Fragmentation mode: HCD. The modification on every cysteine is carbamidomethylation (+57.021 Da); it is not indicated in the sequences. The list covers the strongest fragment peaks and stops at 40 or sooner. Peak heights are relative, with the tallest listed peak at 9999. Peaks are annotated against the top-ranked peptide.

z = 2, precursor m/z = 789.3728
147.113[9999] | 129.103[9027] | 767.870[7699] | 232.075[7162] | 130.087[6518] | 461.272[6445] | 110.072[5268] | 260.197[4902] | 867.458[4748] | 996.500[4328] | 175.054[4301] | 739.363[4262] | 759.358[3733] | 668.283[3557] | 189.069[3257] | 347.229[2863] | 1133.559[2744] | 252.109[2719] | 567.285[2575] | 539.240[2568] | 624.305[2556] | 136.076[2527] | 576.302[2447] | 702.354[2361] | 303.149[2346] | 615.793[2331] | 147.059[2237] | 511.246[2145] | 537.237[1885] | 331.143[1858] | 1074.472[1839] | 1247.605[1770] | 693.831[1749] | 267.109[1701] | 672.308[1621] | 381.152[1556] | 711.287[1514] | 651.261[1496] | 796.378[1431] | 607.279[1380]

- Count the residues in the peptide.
  13 residues.

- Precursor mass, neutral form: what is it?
  Neutral mass = 2 × (m/z − 1.00728) = 1576.731 Da.

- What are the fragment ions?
  147.113 y1 +K; 260.197 y2 +L; 347.229 y3 +S; 461.272 y4 +N; 576.302 y5 +D; 739.363 y6 +Y; 867.458 y7 +K; 996.500 y8 +E; 1133.559 y9 +H; 567.285 y9(2+); 1247.605 y10 +N; 624.305 y10(2+); 702.354 y12(2+) +GV; 175.054 b1 +(carb)-M; 232.075 b2 +G; 331.143 b3 +V; 711.287 b6 +NHE; 129.103 y1-H2O; 130.087 y1-NH3; 615.793 y10-NH3(2+); 693.831 y12-NH3(2+); 651.261 b11-NH3(2+); 147.059 a1; 303.149 a3; 252.109 internal-NH; 267.109 internal-HE; 381.152 internal-NHE; 110.072 imm. H; 136.076 imm. Y

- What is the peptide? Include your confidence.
  (carb)-MGVNHEKYDNSLK
Posterior probability: 99%
Competing matches: none

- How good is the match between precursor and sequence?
  A theoretical m/z of 789.3725 puts the error at +0.4 ppm.

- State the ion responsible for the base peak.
  The ion y1 gives the peak at m/z 147.113; it corresponds to the last residue (K), charge 1+.